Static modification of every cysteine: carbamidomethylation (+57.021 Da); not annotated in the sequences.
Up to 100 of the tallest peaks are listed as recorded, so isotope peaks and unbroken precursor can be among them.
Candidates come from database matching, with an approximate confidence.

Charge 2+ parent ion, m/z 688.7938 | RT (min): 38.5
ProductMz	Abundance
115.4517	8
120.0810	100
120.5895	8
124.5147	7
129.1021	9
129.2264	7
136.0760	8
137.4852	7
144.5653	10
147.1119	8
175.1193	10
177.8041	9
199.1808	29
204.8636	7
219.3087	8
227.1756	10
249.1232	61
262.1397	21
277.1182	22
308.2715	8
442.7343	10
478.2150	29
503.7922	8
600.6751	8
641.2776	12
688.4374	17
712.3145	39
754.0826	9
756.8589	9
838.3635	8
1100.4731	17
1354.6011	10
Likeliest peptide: FEDSSVAYSEDK 0.99
Modifications: none; Formula: C59H85N13O25; Measured neutral mass: 1375.573 Da; Residues whose order the peaks leave open: F1-E2, D3-V6, S9-E10
Peak labels:
immonium F 120.0810
a2 249.1232
y6 712.3145
y4 478.2150
b2 277.1182
y2 262.1397
y10 1100.4731
y5 641.2776
y1-H2O 129.1021
y1 147.1119
immonium Y 136.0760

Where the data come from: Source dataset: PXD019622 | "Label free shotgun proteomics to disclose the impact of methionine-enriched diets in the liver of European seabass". Biological source: Dicentrarchus labrax. Experimental condition: material: liver; time: 85 days of feeding. Protease used: trypsin. Spectrometer: Q Exactive.